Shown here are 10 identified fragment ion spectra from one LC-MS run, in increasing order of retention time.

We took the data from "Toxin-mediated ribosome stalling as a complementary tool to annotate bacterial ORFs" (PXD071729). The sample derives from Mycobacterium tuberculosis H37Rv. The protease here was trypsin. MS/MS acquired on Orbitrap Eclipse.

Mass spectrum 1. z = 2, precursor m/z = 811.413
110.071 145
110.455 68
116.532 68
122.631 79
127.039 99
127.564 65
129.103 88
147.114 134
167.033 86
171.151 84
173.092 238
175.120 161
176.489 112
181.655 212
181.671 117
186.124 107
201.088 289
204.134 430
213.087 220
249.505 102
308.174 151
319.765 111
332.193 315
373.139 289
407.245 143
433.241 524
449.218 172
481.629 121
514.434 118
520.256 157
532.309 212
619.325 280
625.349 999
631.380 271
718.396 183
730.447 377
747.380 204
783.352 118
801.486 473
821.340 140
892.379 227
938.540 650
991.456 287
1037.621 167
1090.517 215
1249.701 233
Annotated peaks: 147.114 y1 +K, 204.134 y2 +G, 332.193 y4 +GA, 433.241 y5 +T, 532.309 y6 +V, 631.380 y7 +V, 730.447 y8 +V, 801.486 y9 +A, 938.540 y10 +H, 1037.621 y11 +V, 1249.701 y13 +PD, 625.349 y13²⁺, 201.088 b2 +AE, 373.139 b4 +GD, 821.340 b8, 892.379 b9 +A, 991.456 b10 +V, 1090.517 b11 +V, 129.103 y1-H2O, 186.124 y2-H2O, 173.092 a2, 213.087 int DP, 308.174 int VHA, 449.218 int PDVH, 520.256 int PDVHA, 619.325 int PDVHAV, 110.071 immonium H
Candidate sequences:
#1 AEGDPDVHAVVVTGAGK (99%)
PTMs: none
Explained intensity: 78%
Species: Mycobacterium tuberculosis
Order not shown by the fragments: A1-E2, G3-D4, P5-D6, G14-A15

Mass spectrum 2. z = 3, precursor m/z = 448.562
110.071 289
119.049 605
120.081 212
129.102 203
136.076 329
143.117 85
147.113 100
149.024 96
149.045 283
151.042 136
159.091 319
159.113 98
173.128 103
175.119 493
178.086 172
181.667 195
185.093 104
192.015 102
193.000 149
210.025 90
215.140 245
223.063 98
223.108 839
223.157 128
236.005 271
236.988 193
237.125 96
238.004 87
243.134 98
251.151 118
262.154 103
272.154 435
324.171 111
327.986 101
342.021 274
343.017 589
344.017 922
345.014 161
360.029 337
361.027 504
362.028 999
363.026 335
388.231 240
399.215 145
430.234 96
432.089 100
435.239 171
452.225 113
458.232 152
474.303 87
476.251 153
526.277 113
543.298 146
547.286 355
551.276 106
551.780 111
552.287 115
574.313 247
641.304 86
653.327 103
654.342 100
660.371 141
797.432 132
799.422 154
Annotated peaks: 175.119 y1 +R, 543.298 y4 +PDR, 272.154 y4²⁺, 458.232 y7²⁺ +WAD, 551.276 y9²⁺ +SV, 243.134 b2 +IE, 526.277 y4-NH3, 641.304 y5-NH3, 215.140 a2, 159.091 immonium W, 551.780 y9²⁺ isotope, 552.287 y9²⁺ 2nd isotope
Candidate sequences:
#1 IESVWADPDRR (90%)
PTMs: none
Explained intensity: 17%
Species: Mycobacterium tuberculosis
Order not shown by the fragments: I1-E2, S3-V4, W5-D7, P8-R10

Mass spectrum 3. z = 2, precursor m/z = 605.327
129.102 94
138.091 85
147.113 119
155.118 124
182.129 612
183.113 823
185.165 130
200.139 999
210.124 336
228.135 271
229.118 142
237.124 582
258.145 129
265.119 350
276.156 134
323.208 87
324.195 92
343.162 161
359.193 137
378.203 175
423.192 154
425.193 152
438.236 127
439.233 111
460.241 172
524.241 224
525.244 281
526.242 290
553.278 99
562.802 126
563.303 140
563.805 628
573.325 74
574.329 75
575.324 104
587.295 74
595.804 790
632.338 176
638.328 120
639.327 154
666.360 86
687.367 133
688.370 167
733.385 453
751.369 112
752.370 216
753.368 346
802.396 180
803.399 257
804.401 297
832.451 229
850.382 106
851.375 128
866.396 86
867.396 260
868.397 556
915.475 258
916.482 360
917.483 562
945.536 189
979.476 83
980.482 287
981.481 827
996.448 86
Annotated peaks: 147.113 y1 +K, 632.338 y8, 733.385 y9 +T, 832.451 y10 +V, 945.536 y11 +L, 265.119 b2 +TY, 378.203 b3 +L, 129.102 y1-H2O, 237.124 a2
Candidate sequences:
#1 TYLVTGGGSGIGK (90%)
PTMs: none
Explained intensity: 15%
Species: Mycobacterium tuberculosis
Order not shown by the fragments: T1-Y2, G6-G12
Looks chimeric with: QVLDNLTM(ox)EK, charge 2, m/z 603.81; its peaks: 228.135 b2, 276.156 y2, 423.192 y3, 524.241 y4, 751.369 y6, 866.396 y7, 979.476 y8

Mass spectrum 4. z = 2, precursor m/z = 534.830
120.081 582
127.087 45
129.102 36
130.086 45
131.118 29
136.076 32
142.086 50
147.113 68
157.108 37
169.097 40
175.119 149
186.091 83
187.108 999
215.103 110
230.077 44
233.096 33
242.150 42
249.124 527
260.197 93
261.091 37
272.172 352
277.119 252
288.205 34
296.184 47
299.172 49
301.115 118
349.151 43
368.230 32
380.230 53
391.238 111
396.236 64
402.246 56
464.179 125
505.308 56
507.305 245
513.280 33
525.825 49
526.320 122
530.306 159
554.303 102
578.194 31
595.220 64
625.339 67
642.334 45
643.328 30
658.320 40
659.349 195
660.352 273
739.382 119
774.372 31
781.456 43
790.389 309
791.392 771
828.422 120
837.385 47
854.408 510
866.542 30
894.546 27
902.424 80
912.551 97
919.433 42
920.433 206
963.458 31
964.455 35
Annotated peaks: 175.119 y1 +R, 288.205 y2 +I, 912.551 y8, 781.456 b7, 391.238 b7²⁺, 894.546 b8 +I, 157.108 y1-H2O, 525.825 p-H2O²⁺, 526.320 p-NH3²⁺
Candidate sequences:
#1 RPLITEAIR (90%)
PTMs: none
Explained intensity: 8%
Species: Mycobacterium tuberculosis
Order not shown by the fragments: P2-A7
Looks chimeric with: DVDNAYMIK, charge 2, m/z 534.76; its peaks: 147.113 y1, 215.103 b2, 260.197 y2, 554.303 y4, 625.339 y5, 739.382 y6, 854.408 y7

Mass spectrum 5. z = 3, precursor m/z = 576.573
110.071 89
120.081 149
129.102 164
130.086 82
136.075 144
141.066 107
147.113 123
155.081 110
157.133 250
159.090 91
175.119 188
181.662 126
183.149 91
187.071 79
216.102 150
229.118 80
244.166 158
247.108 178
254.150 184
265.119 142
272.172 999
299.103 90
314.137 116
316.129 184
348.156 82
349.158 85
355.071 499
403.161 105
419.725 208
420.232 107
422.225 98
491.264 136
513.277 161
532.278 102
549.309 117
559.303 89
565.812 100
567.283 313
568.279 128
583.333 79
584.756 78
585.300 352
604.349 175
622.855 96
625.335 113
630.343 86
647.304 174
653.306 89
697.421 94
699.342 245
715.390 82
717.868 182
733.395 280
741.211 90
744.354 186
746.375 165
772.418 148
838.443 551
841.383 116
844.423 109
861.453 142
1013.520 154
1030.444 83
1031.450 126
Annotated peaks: 175.119 y1 +R, 532.278 y4 +ELD, 647.304 y5 +D, 744.354 y6 +P, 1030.444 y10, 187.071 b2 +AD, 110.071 immonium H, 159.090 immonium W
Candidate sequences:
#1 ADGWMHGGGDPDELDR (90%)
PTMs: none
Explained intensity: 10%
Species: Mycobacterium tuberculosis
Order not shown by the fragments: A1-D2, G3-H6, G7-D10, E13-D15

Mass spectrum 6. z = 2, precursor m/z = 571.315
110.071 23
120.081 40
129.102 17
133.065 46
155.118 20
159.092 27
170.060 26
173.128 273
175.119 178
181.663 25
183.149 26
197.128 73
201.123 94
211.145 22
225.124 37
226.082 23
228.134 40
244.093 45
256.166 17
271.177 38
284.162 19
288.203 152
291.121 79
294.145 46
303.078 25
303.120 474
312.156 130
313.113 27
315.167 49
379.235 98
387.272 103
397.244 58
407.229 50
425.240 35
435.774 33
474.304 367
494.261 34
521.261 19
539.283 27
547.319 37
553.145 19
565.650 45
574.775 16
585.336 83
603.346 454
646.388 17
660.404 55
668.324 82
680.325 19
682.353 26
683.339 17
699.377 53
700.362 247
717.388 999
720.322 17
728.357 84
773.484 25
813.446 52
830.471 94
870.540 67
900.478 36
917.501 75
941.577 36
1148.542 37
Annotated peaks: 175.119 y1 +R, 288.203 y2 +L, 387.272 y3 +V, 474.304 y4 +S, 603.346 y5 +E, 717.388 y6 +N, 830.471 y7 +L, 917.501 y8 +S, 225.124 b2 +(pyro)-QL, 312.156 b3 +S, 425.240 b4 +L, 539.283 b5 +N, 668.324 b6 +E, 271.177 y2-NH3, 585.336 y5-H2O, 699.377 y6-H2O, 700.362 y6-NH3, 813.446 y7-NH3, 900.478 y8-NH3, 294.145 b3-H2O, 407.229 b4-H2O, 197.128 a2, 284.162 a3, 397.244 a4, 173.128 int LS-CO, 201.123 int LS, 226.082 int NE-H2O, 228.134 int LN, 244.093 int NE, 315.167 int SLN
Candidate sequences:
#1 (pyro)-QLSLNESVLR (99%)
PTMs: cyclisation to pyroglutamate on the N-terminus
Explained intensity: 72%
Species: Mycobacterium tuberculosis
Order not shown by the fragments: Q1-L2

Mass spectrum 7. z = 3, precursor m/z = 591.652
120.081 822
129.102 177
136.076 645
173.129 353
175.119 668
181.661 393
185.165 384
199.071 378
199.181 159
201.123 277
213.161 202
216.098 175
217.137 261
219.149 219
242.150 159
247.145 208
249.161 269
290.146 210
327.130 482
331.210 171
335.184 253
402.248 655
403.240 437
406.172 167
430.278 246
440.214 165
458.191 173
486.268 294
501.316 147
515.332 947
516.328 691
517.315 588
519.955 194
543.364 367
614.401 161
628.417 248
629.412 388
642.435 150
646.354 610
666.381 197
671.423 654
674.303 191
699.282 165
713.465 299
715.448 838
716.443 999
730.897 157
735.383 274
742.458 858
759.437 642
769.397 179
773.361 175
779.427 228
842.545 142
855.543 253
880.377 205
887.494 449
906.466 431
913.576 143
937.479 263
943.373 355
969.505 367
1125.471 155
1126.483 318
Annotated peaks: 175.119 y1 +R, 517.315 y4 +TQL, 646.354 y5 +E, 759.437 y6 +L, 887.494 y7 +Q, 674.303 b6, 773.361 b7 +V
Candidate sequences:
#1 TQTLDDVIQLETQLR (90%)
PTMs: none
Explained intensity: 15%
Species: Mycobacterium tuberculosis
Order not shown by the fragments: T1-D6, T12-L14

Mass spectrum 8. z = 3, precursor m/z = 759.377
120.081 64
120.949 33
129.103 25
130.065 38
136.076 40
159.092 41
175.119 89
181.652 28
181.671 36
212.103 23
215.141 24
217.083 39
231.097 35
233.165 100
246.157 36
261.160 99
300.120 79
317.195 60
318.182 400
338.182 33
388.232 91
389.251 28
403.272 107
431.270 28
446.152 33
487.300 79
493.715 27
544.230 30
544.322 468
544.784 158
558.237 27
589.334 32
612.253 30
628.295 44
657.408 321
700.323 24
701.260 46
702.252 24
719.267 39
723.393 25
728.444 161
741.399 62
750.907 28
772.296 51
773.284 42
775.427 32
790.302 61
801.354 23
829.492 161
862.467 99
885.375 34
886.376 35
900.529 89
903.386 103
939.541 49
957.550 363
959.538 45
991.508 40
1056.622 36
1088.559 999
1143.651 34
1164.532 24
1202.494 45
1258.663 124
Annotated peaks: 175.119 y1 +R, 246.157 y2 +A, 317.195 y3 +A, 388.232 y4 +A, 487.300 y5 +V, 544.322 y6 +G, 657.408 y7 +L, 728.444 y8 +A, 829.492 y9 +T, 900.529 y10 +A, 957.550 y11 +G, 1056.622 y12 +V, 1143.651 y13 +S, 217.083 b2 +TD, 446.152 b4 +ND, 719.267 b6 +SW, 790.302 b7 +A, 903.386 b8 +I, 939.541 y11-H2O, 701.260 b6-H2O, 772.296 b7-H2O, 885.375 b8-H2O, 1202.494 b11-H2O, 215.141 int IT, 231.097 int TE, 159.092 immonium W, 886.376 b8-H2O isotope
Candidate sequences:
#1 TDNDSWAITESVGATALGVAAAR (99%)
PTMs: none
Explained intensity: 46%
Species: Mycobacterium tuberculosis
Order not shown by the fragments: T1-D2, N3-D4, S5-W6, T9-E10
Looks chimeric with: IFGLPESSLADTLR, charge 2, m/z 759.91; its peaks: 261.160 b2, 318.182 b3, 389.251 y3, 431.270 b4, 862.467 y8, 991.508 y9, 1088.559 y10, 1258.663 y12

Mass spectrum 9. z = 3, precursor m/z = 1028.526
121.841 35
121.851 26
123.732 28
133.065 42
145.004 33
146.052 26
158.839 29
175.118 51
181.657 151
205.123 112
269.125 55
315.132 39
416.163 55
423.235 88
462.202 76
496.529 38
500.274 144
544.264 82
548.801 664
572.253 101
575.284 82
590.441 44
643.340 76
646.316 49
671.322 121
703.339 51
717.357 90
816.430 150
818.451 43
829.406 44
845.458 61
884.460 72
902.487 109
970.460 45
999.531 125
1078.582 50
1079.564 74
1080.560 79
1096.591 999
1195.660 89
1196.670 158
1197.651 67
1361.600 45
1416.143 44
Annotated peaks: 175.118 y1 +R, 845.458 y8, 423.235 y8²⁺, 902.487 y9 +G, 999.531 y10 +P, 500.274 y10²⁺, 1096.591 y11 +P, 548.801 y11²⁺, 1195.660 y12 +V, 462.202 b4, 575.284 b5 +I, 646.316 b6 +A, 717.357 b7 +A, 816.430 b8 +V, 1079.564 y11-NH3, 269.125 int PGN, 315.132 int GEQ, 416.163 int PGNM(ox), 572.253 int PGNM(ox)GV, 1080.560 y11-NH3 isotope
Candidate sequences:
#1 FGEQIAAVITEASPGNM(ox)GVVPPGPGFNAALR (90%)
PTMs: oxidation on M17
Explained intensity: 69%
Species: Mycobacterium tuberculosis
Order not shown by the fragments: F1-Q4, I9-V19, P24-L30

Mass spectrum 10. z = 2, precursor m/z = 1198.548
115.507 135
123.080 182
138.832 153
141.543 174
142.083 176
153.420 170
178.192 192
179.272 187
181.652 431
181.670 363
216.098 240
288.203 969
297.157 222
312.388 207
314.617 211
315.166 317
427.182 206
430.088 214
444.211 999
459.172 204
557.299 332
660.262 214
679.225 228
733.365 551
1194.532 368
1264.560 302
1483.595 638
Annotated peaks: 288.203 y2 +LR, 733.365 y6, 1194.532 y10, 1483.595 y12 +C(cam)E, 216.098 b2 +NT, 315.166 b3 +V, 444.211 b4 +E, 557.299 b5 +I, 297.157 b3-H2O, 427.182 b4-NH3
Candidate sequences:
#1 NTVEIVSGIC(cam)EC(cam)TAEAMQDLR (90%)
PTMs: carbamidomethylation on C10 and carbamidomethylation on C12
Explained intensity: 56%
Species: Mycobacterium tuberculosis
Order not shown by the fragments: N1-T2, V6-I9, C10-E11, C12-E15, A16-D19, L20-R21